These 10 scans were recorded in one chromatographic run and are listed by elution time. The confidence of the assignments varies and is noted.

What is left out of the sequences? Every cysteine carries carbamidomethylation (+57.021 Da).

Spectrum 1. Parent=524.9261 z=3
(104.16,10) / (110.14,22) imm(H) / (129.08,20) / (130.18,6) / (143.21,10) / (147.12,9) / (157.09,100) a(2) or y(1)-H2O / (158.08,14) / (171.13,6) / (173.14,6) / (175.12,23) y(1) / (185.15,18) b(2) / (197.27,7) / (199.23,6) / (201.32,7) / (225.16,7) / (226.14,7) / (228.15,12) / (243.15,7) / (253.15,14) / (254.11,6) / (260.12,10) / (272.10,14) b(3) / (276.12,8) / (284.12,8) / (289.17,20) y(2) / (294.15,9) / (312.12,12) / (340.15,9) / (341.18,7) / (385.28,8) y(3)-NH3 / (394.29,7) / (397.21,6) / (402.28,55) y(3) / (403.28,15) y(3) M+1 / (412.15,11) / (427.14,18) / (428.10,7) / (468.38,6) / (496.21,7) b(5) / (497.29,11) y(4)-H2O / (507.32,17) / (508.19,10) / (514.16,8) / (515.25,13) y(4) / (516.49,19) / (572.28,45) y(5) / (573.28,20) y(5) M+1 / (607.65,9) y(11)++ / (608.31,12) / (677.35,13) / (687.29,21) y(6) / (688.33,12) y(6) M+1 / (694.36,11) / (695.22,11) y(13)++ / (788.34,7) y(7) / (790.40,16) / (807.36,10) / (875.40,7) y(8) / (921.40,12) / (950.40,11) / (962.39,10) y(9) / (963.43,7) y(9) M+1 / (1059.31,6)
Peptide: AISSHDSSTN[Deamidated]GLINR
Match confidence: 98%

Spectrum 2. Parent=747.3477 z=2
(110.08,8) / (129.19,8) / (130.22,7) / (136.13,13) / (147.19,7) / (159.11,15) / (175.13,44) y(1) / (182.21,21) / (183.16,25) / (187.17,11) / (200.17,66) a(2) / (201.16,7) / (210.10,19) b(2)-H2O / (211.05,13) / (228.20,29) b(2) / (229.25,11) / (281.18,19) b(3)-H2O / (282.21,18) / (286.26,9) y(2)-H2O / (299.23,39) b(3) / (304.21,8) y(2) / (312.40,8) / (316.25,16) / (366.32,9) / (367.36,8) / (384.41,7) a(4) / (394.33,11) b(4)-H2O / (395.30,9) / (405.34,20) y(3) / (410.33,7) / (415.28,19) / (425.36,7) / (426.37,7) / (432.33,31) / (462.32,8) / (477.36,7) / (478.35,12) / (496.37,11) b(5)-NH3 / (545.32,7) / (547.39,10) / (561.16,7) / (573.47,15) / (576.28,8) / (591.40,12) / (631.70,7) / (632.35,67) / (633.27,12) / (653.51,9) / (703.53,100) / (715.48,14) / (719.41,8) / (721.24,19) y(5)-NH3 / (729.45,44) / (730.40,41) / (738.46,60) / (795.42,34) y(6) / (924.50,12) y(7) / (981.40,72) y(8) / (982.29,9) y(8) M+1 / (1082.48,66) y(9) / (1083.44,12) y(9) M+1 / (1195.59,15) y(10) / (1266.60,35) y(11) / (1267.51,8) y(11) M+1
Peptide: QVALTGEGW[Dioxidation]DTER
Match confidence: 90%

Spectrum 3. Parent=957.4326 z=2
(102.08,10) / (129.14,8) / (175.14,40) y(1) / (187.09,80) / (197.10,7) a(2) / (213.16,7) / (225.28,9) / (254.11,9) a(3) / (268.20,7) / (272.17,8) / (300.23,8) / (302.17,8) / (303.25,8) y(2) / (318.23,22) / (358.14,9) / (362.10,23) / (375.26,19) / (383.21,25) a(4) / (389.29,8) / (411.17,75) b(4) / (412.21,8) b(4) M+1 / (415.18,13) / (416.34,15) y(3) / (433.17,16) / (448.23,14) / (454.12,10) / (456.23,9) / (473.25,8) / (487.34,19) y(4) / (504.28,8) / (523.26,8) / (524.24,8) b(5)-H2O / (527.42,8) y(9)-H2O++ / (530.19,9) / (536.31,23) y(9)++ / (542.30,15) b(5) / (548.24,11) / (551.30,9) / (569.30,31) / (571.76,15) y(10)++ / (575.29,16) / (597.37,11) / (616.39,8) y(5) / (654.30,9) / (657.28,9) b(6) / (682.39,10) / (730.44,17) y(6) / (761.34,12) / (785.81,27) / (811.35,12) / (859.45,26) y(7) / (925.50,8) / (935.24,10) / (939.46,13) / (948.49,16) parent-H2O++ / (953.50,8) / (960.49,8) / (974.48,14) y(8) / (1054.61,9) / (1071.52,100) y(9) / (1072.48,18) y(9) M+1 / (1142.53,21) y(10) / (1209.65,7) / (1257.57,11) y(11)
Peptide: [Glu->pyro-Glu]-ELGEMDDAPDENEALKR
Match confidence: 70%
Runners-up: none of these (prob. 30%)

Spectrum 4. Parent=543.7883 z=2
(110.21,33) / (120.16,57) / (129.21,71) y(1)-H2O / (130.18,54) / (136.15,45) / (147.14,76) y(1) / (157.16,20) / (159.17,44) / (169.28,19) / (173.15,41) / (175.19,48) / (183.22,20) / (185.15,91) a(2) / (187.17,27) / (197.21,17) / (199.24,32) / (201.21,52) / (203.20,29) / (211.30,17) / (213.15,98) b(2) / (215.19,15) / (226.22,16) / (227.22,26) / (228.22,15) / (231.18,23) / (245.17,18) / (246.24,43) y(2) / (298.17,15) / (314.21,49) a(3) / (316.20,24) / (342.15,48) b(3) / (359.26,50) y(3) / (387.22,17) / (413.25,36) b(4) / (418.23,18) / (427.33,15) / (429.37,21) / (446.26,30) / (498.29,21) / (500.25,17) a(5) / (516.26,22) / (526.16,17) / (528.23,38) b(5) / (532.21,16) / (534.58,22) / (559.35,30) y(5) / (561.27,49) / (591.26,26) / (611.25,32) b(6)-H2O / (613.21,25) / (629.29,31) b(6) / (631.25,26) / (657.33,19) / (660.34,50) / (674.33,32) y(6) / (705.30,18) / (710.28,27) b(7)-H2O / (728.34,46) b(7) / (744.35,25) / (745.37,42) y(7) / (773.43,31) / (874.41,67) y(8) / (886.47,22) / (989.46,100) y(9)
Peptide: PDEADTVLVK
Match confidence: 99%

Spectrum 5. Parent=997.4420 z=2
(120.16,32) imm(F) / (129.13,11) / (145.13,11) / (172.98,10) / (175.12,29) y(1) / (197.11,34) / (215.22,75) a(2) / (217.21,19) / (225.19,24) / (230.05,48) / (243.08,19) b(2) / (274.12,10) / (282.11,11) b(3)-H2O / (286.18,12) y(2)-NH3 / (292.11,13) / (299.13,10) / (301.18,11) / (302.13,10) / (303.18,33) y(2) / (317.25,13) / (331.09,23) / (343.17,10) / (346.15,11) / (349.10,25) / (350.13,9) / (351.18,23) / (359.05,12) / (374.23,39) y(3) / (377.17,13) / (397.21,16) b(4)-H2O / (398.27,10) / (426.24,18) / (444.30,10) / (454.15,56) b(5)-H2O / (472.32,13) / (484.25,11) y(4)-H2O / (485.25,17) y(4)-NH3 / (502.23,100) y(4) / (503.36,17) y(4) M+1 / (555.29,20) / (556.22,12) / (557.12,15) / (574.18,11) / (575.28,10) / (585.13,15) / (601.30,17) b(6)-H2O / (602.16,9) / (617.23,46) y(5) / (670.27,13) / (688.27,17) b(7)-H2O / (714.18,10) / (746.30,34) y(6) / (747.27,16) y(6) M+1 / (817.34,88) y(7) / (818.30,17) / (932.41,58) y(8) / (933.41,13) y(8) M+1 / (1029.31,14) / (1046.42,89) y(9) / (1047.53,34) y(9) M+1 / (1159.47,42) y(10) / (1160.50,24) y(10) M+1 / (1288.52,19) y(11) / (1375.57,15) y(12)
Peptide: EIGN[Deamidated]GFSELNDAEDQAQR
Match confidence: 40%
Runners-up: none of these (prob. 60%)

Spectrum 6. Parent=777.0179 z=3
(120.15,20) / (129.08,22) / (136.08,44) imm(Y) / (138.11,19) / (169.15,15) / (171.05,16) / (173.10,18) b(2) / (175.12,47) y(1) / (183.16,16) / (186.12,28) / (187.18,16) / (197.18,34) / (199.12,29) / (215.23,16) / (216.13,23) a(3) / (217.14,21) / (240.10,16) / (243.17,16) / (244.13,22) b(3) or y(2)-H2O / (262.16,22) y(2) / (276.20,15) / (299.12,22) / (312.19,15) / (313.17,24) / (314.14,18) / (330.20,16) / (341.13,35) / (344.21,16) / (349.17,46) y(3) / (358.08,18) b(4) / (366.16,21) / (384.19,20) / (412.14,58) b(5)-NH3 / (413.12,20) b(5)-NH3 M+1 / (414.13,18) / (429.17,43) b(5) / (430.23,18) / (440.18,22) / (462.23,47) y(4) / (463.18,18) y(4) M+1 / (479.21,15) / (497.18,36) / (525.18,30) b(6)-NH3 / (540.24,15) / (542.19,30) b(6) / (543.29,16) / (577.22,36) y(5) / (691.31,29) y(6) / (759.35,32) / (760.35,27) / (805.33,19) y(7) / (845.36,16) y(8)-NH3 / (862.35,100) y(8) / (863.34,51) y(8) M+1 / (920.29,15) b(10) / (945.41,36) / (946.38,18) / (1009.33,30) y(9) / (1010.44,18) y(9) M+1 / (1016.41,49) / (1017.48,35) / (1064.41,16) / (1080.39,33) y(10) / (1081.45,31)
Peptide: N[Deamidated]GANAIYSGASEIAM[Oxidation]GNNDLSSR
Match confidence: 90%

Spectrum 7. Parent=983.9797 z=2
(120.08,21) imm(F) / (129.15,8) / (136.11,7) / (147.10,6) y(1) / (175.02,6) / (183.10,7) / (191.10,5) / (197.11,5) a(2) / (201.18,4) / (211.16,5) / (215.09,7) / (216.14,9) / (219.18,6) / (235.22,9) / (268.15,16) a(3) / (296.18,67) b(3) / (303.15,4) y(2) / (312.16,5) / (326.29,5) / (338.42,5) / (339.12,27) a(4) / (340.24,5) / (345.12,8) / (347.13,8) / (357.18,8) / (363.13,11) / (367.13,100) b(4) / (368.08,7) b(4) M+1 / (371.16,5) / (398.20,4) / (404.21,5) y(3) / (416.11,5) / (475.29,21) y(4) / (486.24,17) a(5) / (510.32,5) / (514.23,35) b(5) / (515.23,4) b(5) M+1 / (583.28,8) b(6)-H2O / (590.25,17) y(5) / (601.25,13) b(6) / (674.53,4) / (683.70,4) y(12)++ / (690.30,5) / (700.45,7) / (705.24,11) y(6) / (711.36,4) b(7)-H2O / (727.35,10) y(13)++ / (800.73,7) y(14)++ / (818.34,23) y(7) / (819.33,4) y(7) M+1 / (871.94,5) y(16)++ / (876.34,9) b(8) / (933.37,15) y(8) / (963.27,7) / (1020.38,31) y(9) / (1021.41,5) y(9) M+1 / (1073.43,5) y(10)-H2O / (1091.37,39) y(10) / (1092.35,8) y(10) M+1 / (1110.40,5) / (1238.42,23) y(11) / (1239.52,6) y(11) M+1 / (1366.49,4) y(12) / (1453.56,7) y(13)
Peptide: [Glu->pyro-Glu]-ELAAFSQFASDLDDATRK
Match confidence: 75%
Runners-up: none of these (prob. 25%)

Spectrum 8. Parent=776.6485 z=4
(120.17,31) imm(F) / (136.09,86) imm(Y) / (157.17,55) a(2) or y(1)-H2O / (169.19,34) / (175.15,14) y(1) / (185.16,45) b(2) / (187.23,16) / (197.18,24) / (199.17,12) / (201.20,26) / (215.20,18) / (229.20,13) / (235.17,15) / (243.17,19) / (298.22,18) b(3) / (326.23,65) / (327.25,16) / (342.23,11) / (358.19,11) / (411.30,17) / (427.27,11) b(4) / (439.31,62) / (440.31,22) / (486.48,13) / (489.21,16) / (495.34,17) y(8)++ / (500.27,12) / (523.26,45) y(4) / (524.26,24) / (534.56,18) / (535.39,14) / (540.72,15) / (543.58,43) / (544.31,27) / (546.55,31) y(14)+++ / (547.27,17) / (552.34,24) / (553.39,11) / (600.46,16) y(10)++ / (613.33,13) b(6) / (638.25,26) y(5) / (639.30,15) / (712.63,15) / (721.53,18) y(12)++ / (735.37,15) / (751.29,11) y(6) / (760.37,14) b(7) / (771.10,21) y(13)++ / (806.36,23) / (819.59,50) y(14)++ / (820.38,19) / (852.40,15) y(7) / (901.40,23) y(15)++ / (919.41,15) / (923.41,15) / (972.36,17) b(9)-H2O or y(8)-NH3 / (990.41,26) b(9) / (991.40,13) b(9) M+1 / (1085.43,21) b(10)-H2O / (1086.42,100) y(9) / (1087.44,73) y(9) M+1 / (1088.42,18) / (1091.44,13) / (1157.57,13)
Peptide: AILEDAFETIAEYPVEIIPHTIN[Deamidated]GYQR
Match confidence: 95%

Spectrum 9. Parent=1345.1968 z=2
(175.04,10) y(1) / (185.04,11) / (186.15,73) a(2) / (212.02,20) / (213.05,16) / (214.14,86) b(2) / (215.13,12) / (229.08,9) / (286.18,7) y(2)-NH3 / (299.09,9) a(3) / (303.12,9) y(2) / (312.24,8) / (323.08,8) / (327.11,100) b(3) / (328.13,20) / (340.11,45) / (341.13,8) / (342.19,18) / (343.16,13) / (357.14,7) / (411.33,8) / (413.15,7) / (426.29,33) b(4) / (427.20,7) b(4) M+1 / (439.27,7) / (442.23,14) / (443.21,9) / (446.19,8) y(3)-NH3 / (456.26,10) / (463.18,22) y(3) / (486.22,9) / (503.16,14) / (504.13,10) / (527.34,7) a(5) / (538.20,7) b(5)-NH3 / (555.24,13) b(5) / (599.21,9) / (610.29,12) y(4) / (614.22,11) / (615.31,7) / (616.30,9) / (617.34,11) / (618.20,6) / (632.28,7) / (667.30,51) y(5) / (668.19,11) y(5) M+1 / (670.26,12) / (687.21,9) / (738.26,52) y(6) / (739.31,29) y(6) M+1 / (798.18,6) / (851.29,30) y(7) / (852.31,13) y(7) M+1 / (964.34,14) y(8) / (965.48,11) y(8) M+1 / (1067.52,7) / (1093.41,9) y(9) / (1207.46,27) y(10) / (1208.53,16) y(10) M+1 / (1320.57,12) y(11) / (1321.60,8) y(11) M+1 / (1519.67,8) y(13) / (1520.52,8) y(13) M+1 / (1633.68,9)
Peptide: NVIVEPNQYLAQINELLAGFCQR
Match confidence: 99%

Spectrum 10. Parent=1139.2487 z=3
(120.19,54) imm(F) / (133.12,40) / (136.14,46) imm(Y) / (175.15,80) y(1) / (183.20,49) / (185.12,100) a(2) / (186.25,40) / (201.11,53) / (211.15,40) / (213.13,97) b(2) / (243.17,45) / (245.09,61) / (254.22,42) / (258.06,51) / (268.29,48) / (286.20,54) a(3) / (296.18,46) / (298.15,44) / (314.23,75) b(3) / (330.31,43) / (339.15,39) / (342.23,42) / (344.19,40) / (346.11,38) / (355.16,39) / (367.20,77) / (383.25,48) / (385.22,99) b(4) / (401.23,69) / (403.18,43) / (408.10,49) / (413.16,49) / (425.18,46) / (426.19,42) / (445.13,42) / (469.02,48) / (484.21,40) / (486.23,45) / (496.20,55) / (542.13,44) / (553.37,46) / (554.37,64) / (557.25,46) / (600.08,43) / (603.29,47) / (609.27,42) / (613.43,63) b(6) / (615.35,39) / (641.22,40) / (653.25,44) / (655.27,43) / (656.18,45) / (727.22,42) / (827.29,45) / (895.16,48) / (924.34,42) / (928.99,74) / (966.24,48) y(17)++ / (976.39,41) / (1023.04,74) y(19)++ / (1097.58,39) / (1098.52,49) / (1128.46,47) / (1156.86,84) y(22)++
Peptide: IVTALDIM[Oxidation]TEGPLGGAAFNNEFGRPALTGYFR isolated at M+1
Match confidence: 90%

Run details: Species: Salmonella phage SPN3US. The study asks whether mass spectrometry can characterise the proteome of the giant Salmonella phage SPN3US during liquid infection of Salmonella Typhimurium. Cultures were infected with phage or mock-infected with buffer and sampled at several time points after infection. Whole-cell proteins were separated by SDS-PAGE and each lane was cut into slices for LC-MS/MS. Sample details: material: cells; medium: M9CA medium with glucose. Enzyme: trypsin. The data come from Orbitrap Fusion Lumos. MS2 resolution: low (0.5 m/z tolerance).